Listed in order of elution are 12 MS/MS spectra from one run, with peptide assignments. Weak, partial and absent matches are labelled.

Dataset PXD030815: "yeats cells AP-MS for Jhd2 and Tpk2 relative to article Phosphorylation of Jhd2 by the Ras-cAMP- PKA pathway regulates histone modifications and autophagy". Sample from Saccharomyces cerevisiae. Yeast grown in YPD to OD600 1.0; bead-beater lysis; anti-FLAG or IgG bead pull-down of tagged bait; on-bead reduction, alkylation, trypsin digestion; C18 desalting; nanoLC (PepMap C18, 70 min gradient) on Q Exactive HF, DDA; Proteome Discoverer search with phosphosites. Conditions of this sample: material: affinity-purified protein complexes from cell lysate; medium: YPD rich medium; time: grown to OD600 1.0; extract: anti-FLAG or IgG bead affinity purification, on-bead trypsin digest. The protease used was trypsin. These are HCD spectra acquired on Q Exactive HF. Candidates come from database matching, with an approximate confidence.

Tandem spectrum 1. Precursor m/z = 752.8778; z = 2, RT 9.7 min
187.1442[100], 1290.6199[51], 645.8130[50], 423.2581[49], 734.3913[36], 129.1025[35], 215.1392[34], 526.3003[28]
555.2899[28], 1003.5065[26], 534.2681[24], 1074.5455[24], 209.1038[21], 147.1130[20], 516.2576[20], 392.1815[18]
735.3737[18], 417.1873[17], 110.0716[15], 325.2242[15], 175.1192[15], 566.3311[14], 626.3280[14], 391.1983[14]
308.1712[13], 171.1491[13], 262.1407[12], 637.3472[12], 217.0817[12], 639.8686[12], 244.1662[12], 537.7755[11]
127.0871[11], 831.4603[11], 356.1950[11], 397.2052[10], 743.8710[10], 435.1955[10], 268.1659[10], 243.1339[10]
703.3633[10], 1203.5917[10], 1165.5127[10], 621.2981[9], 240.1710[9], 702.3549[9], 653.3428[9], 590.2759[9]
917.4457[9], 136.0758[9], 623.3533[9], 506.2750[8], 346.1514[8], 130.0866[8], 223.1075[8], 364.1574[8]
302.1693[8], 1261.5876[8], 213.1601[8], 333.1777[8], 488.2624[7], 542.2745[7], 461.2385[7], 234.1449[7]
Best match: TISEAGDKLEQADK
Match confidence: 0.99
Other possibilities: -
Monoisotopic mass: 1503.7417 Da
Matched peaks:
* 147.1130 = y_1
* 262.1407 = y_2
* 333.1777 = y_3
* 461.2385 = y_4
* 590.2759 = y_5
* 703.3633 = y_6
* 831.4603 = y_7
* 1003.5065 = y_9
* 1074.5455 = y_10
* 537.7755 = y_10 2+
* 1203.5917 = y_11
* 1290.6199 = y_12
* 645.8130 = y_12 2+
* 702.3549 = y_13 2+
* 215.1392 = b_2
* 302.1693 = b_3
* 129.1025 = y_1-H2O
* 130.0866 = y_1-NH3
* 187.1442 = a_2
* 743.8710 = precursor-H2O 2+

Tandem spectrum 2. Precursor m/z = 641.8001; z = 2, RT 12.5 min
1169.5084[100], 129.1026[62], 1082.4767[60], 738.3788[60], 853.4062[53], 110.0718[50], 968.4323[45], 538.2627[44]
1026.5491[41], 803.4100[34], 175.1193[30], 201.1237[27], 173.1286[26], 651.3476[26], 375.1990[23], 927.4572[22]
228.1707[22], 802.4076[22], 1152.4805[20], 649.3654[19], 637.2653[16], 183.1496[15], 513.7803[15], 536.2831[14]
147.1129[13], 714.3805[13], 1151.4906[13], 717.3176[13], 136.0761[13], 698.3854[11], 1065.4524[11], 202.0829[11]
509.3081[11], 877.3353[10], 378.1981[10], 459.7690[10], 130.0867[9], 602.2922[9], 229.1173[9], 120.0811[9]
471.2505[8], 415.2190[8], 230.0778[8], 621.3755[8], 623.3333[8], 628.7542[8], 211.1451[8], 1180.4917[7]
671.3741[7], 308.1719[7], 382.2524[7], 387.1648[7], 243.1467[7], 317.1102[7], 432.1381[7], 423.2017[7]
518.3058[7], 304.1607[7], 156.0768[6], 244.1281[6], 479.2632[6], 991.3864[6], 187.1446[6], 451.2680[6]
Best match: ISNDDSLYAER
Match confidence: 0.99
Other possibilities: -
Monoisotopic mass: 1281.5837 Da
Matched peaks:
* 175.1193 = y_1
* 304.1607 = y_2
* 375.1990 = y_3
* 538.2627 = y_4
* 651.3476 = y_5
* 738.3788 = y_6
* 853.4062 = y_7
* 968.4323 = y_8
* 1082.4767 = y_9
* 1169.5084 = y_10
* 201.1237 = b_2
* 1065.4524 = y_9-NH3
* 1151.4906 = y_10-H2O
* 1152.4805 = y_10-NH3
* 173.1286 = a_2
* 202.0829 = int SN
* 230.0778 = int ND
* 317.1102 = int SND
* 432.1381 = int SNDD
* 136.0761 = imm. Y

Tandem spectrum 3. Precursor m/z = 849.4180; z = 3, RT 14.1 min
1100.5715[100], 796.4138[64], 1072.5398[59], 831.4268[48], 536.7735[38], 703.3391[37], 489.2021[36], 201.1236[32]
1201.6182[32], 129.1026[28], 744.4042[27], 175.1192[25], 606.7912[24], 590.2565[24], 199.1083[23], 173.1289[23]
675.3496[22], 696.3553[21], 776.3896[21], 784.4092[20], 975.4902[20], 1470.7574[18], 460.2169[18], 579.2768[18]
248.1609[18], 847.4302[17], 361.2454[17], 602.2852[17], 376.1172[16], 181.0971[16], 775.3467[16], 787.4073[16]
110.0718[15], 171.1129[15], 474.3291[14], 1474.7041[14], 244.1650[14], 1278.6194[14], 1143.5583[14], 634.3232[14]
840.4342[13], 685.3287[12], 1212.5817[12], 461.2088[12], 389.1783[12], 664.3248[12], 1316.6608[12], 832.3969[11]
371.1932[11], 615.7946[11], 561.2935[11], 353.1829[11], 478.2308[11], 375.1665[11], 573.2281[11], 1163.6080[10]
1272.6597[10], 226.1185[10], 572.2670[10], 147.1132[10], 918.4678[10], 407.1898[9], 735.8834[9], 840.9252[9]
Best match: VETHNH[+57.0215]PTAVSPFPGAATGSGGEIR
Match confidence: 0.30
Other possibilities: VETH[+57.0215]NHPTAVSPFPGAATGSGGEIR, probability 0.25; VE[+57.0215]THNHPTAVSPFPGAATGSGGEIR, probability 0.10; [+57.0215]-VETHNHPTAVSPFPGAATGSGGEIR, probability 0.05; none of these, probability 0.30
Too few site-determining ions to place the modification firmly.
Matched peaks, assuming the first:
* 175.1192 = y_1
* 675.3496 = y_7
* 776.3896 = y_8
* 847.4302 = y_9
* 918.4678 = y_10
* 975.4902 = y_11
* 1072.5398 = y_12
* 536.7735 = y_12 2+
* 1316.6608 = y_14
* 787.4073 = y_17 2+
* 775.3467 = b_6
* 1143.5583 = b_10
* 615.7946 = b_11 2+
* 664.3248 = b_12 2+
* 1474.7041 = b_13
* 478.2308 = b_8-H2O 2+
* 1212.5817 = b_11-H2O
* 606.7912 = b_11-H2O 2+
* 201.1236 = a_2
* 226.1185 = int PGA
* 110.0718 = imm. H

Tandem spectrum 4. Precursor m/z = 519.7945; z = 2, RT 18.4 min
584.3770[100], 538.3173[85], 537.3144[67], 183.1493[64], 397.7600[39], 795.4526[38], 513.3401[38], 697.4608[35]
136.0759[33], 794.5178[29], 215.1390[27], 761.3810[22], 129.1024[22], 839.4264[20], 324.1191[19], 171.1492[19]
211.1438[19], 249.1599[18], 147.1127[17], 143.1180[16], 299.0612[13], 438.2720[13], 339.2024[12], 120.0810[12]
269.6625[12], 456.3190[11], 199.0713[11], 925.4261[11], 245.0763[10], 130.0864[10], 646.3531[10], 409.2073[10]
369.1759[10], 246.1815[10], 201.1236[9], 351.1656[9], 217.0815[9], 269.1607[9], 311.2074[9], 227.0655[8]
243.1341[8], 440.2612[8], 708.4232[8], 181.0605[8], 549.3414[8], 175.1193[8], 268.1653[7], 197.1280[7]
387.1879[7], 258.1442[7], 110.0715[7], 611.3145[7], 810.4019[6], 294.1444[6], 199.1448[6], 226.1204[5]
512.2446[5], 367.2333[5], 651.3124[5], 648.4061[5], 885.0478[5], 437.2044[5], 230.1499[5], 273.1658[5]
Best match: EDPIAGPLVK
Match confidence: 0.99
Other possibilities: -
Monoisotopic mass: 1037.5757 Da
Matched peaks:
* 147.1127 = y_1
* 246.1815 = y_2
* 456.3190 = y_4
* 513.3401 = y_5
* 584.3770 = y_6
* 697.4608 = y_7
* 794.5178 = y_8
* 397.7600 = y_8 2+
* 245.0763 = b_2
* 129.1024 = y_1-H2O
* 130.0864 = y_1-NH3
* 227.0655 = b_2-H2O
* 324.1191 = b_3-H2O
* 437.2044 = b_4-H2O
* 217.0815 = a_2
* 226.1204 = int AGP
* 268.1653 = int GPL
* 339.2024 = int PIAG
* 367.2333 = int GPLV
* 549.3414 = int PIAGPL

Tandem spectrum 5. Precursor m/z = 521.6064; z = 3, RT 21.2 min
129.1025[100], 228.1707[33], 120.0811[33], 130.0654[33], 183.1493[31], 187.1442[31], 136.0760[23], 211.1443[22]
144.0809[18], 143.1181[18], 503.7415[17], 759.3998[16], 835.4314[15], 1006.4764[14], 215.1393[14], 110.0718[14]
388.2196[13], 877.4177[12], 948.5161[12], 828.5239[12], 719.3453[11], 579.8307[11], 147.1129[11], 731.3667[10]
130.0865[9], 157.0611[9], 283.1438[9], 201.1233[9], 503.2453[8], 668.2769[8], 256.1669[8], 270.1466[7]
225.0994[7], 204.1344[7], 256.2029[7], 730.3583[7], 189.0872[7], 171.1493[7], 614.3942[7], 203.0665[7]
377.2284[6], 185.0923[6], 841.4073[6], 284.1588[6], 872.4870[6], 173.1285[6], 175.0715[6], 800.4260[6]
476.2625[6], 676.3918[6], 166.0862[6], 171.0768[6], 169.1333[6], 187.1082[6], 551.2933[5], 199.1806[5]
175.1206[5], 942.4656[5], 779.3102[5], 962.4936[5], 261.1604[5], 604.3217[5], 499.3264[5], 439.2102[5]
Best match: SDTTPLIGDFKPSGK
Match confidence: 0.95
Other possibilities: -
Monoisotopic mass: 1561.7988 Da
Matched peaks:
* 147.1129 = y_1
* 204.1344 = y_2
* 388.2196 = y_4
* 835.4314 = y_8
* 948.5161 = y_9
* 579.8307 = y_11 2+
* 203.0665 = b_2
* 129.1025 = y_1-H2O
* 130.0865 = y_1-NH3
* 187.1082 = y_2-NH3
* 175.0715 = a_2
* 120.0811 = imm. F

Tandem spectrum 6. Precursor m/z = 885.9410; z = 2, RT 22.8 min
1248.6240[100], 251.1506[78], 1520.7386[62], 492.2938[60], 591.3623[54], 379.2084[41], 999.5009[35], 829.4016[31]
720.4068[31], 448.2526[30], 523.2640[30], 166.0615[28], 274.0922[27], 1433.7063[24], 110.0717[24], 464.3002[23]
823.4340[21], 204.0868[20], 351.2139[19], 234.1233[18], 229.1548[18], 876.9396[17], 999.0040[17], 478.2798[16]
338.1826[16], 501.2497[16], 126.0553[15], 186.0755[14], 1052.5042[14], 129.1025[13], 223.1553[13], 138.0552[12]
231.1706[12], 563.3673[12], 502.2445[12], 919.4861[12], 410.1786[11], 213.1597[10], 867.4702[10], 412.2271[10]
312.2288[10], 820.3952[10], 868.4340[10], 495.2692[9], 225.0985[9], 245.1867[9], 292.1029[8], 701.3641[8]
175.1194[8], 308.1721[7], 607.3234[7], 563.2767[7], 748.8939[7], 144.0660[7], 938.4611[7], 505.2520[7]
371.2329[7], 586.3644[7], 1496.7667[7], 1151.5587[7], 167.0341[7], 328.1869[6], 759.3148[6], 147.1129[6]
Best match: IHSGQPVNDFIDTATR
Match confidence: 0.99
Other possibilities: -
Monoisotopic mass: 1769.8697 Da
Matched peaks:
* 175.1194 = y_1
* 448.2526 = y_4
* 563.2767 = y_5
* 823.4340 = y_7
* 938.4611 = y_8
* 1052.5042 = y_9
* 1248.6240 = y_11
* 1433.7063 = y_13
* 1520.7386 = y_14
* 829.4016 = y_15 2+
* 251.1506 = b_2
* 338.1826 = b_3
* 523.2640 = b_5
* 820.3952 = y_15-H2O 2+
* 505.2520 = b_5-H2O
* 223.1553 = a_2
* 495.2692 = a_5
* 876.9396 = precursor-H2O 2+
* 225.0985 = int HS
* 410.1786 = int HSGQ
* 110.0717 = imm. H

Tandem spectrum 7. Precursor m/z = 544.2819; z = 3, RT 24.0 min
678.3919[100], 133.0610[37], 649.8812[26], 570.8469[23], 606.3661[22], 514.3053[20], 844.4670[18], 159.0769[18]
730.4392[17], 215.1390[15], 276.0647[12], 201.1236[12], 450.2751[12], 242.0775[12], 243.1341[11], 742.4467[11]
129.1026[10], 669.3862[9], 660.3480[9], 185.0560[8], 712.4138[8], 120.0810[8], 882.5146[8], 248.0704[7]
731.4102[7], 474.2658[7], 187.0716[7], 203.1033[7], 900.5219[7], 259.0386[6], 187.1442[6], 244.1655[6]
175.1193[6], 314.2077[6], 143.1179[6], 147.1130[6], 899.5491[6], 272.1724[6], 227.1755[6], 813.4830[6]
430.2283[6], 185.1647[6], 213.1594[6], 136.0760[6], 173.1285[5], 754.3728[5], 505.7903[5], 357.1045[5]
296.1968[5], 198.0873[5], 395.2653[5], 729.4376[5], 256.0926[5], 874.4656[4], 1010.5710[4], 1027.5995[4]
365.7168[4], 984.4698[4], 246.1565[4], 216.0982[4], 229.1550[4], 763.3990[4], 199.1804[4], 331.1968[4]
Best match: DC[+57.0215]GSALQGISTLRPR
Match confidence: 0.99
Other possibilities: -
Monoisotopic mass: 1629.8257 Da
Matched peaks:
* 175.1193 = y_1
* 272.1724 = y_2
* 729.4376 = y_6
* 899.5491 = y_8
* 450.2751 = y_8 2+
* 1027.5995 = y_9
* 514.3053 = y_9 2+
* 570.8469 = y_10 2+
* 606.3661 = y_11 2+
* 649.8812 = y_12 2+
* 678.3919 = y_13 2+
* 276.0647 = b_2
* 712.4138 = y_6-NH3
* 882.5146 = y_8-NH3
* 1010.5710 = y_9-NH3
* 505.7903 = y_9-NH3 2+
* 669.3862 = y_13-H2O 2+
* 248.0704 = a_2
* 159.0769 = int SA
* 173.1285 = int IS-CO
* 187.1442 = int TL-CO
* 198.0873 = int GSA-H2O
* 201.1236 = int IS
* 215.1390 = int TL
* 216.0982 = int GSA

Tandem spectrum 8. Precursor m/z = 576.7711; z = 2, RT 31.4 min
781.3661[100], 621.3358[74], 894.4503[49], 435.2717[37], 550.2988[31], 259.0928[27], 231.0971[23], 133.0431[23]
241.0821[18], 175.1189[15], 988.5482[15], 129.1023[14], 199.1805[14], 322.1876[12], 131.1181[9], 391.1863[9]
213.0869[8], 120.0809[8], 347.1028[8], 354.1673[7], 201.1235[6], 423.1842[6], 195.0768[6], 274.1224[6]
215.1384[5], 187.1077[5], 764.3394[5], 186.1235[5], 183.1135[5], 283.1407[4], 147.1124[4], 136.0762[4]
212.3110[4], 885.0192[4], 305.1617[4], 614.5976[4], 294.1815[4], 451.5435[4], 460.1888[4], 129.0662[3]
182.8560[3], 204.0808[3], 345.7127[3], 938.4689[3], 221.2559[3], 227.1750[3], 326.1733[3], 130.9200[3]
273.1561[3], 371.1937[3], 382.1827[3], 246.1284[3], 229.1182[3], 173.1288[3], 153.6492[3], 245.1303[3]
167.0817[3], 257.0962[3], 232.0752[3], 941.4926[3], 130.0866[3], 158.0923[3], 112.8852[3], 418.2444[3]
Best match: EELC[+57.0215]ADLFR
Match confidence: 0.99
Other possibilities: -
Monoisotopic mass: 1151.5281 Da
Matched peaks:
* 175.1189 = y_1
* 322.1876 = y_2
* 435.2717 = y_3
* 550.2988 = y_4
* 621.3358 = y_5
* 781.3661 = y_6
* 391.1863 = y_6 2+
* 894.4503 = y_7
* 259.0928 = b_2
* 158.0923 = y_1-NH3
* 305.1617 = y_2-NH3
* 418.2444 = y_3-NH3
* 764.3394 = y_6-NH3
* 382.1827 = y_6-H2O 2+
* 241.0821 = b_2-H2O
* 354.1673 = b_3-H2O
* 231.0971 = a_2
* 201.1235 = int DL-CO
* 204.0808 = int C[+57.0215]A-CO
* 229.1182 = int DL
* 232.0752 = int C[+57.0215]A
* 246.1284 = int LC[+57.0215]-CO
* 274.1224 = int LC[+57.0215]
* 347.1028 = int C[+57.0215]AD
* 460.1888 = int LC[+57.0215]AD
* 120.0809 = imm. F
* 133.0431 = imm. C(cam)

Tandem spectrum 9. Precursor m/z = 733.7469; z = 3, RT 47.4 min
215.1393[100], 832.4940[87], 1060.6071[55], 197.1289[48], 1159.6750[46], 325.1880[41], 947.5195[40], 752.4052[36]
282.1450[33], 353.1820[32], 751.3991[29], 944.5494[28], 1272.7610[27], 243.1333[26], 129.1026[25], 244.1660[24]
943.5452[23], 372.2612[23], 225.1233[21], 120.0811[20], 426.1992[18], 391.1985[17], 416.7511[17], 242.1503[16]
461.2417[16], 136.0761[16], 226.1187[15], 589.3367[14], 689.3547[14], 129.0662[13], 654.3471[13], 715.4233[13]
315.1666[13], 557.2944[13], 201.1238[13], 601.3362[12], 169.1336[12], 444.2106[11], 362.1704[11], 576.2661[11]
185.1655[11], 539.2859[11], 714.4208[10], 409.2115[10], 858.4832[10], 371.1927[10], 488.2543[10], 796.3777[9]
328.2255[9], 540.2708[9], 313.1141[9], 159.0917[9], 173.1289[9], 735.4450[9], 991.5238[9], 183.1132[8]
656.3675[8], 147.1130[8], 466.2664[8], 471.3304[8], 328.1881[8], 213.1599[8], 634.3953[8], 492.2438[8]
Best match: EIGAIENSLLVLDPTYVKPK
Match confidence: 0.99
Other possibilities: -
Monoisotopic mass: 2198.2198 Da
Matched peaks:
* 147.1130 = y_1
* 244.1660 = y_2
* 372.2612 = y_3
* 471.3304 = y_4
* 634.3953 = y_5
* 735.4450 = y_6
* 832.4940 = y_7
* 416.7511 = y_7 2+
* 947.5195 = y_8
* 1060.6071 = y_9
* 1159.6750 = y_10
* 1272.7610 = y_11
* 858.4832 = y_15 2+
* 243.1333 = b_2
* 371.1927 = b_4
* 129.1026 = y_1-H2O
* 225.1233 = b_2-H2O
* 282.1450 = b_3-H2O
* 353.1820 = b_4-H2O
* 466.2664 = b_5-H2O
* 796.3777 = b_8-H2O
* 215.1393 = a_2
* 129.0662 = int GA
* 173.1289 = int SL-CO
* 183.1132 = int SL-H2O
* 185.1655 = int LV-CO
* 201.1238 = int SL
* 213.1599 = int LV
* 242.1503 = int IGA
* 315.1666 = int NSL
* 328.1881 = int VLD
* 362.1704 = int PTY
* 444.2106 = int IENS
* 461.2417 = int PTYV
* 589.3367 = int PTYVK
* 136.0761 = imm. Y

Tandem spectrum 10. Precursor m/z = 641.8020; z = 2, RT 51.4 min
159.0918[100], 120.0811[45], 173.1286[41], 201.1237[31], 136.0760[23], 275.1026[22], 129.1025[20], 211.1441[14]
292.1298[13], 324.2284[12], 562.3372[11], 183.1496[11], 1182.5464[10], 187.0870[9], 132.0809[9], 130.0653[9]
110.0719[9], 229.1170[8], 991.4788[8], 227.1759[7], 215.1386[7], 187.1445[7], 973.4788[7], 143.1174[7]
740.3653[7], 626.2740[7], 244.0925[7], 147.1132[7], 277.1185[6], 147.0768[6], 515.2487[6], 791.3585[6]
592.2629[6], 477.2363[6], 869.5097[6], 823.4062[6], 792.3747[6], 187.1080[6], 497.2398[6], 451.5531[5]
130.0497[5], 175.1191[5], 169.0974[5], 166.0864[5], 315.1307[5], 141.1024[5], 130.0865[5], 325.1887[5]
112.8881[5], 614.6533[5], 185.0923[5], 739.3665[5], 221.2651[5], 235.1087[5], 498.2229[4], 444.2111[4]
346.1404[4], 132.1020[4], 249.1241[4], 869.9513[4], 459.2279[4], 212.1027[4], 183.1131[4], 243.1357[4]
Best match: TVFESLDQAWS
Match confidence: 0.60
Other possibilities: none of these, probability 0.40
Matched peaks:
* 292.1298 = y_2
* 201.1237 = b_2
* 477.2363 = b_4
* 792.3747 = b_7
* 991.4788 = b_9
* 183.1131 = b_2-H2O
* 459.2279 = b_4-H2O
* 173.1286 = a_2
* 229.1170 = int LD
* 244.0925 = int DQ
* 249.1241 = int FE-CO
* 277.1185 = int FE
* 315.1307 = int DQA
* 444.2111 = int SLDQ
* 120.0811 = imm. F
* 159.0918 = imm. W

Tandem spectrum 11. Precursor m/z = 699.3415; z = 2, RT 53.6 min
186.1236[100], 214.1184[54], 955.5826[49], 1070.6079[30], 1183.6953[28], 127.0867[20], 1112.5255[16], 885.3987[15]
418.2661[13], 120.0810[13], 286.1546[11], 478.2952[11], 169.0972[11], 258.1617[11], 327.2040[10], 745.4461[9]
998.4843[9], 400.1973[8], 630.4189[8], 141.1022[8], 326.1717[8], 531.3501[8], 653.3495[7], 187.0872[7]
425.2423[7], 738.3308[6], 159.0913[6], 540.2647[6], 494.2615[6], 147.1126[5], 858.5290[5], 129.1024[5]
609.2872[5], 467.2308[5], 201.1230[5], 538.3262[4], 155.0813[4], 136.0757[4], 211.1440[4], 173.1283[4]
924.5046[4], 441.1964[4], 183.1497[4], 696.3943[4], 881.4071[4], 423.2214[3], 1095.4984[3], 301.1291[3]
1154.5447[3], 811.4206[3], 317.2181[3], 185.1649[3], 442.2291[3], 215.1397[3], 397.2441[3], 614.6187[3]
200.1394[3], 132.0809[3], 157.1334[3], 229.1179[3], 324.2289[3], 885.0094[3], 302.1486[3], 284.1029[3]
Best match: VWNLFEDAFEK
Match confidence: 0.99
Other possibilities: -
Monoisotopic mass: 1396.6663 Da
Matched peaks:
* 147.1126 = y_1
* 423.2214 = y_3
* 494.2615 = y_4
* 609.2872 = y_5
* 738.3308 = y_6
* 885.3987 = y_7
* 998.4843 = y_8
* 1112.5255 = y_9
* 286.1546 = b_2
* 400.1973 = b_3
* 129.1024 = y_1-H2O
* 1095.4984 = y_9-NH3
* 258.1617 = a_2
* 120.0810 = imm. F
* 159.0913 = imm. W

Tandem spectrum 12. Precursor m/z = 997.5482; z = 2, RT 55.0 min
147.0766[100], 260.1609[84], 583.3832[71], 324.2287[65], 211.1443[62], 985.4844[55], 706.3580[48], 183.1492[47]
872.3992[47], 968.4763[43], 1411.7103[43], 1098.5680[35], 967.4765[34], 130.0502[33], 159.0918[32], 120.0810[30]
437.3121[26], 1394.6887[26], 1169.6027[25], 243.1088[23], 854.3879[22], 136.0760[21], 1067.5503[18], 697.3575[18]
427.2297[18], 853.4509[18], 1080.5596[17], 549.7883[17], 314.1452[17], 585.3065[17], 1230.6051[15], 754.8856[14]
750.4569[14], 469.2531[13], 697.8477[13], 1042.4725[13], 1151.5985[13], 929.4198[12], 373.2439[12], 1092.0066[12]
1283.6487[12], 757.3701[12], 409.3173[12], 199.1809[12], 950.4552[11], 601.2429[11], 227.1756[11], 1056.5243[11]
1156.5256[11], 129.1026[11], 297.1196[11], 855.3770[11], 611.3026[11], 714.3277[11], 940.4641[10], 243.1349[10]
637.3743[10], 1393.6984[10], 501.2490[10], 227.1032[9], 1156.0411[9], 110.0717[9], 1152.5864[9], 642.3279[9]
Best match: IGTINEEDILANQPLLLQ
Match confidence: 0.99
Other possibilities: -
Monoisotopic mass: 1993.0732 Da
Matched peaks:
* 147.0766 = y_1
* 260.1609 = y_2
* 373.2439 = y_3
* 583.3832 = y_5
* 757.3701 = b_7
* 872.3992 = b_8
* 985.4844 = b_9
* 1098.5680 = b_10
* 1169.6027 = b_11
* 1283.6487 = b_12
* 1411.7103 = b_13
* 130.0502 = y_1-NH3
* 243.1349 = y_2-NH3
* 611.3026 = b_6-NH3
* 854.3879 = b_8-H2O
* 855.3770 = b_8-NH3
* 967.4765 = b_9-H2O
* 1080.5596 = b_10-H2O
* 1151.5985 = b_11-H2O
* 1152.5864 = b_11-NH3
* 1393.6984 = b_13-H2O
* 1394.6887 = b_13-NH3
* 183.1492 = int PL-CO
* 199.1809 = int IL-CO
* 211.1443 = int PL
* 227.1756 = int IL
* 243.1088 = int NQ
* 314.1452 = int ANQ
* 324.2287 = int PLL
* 427.2297 = int LANQ
* 437.3121 = int PLLL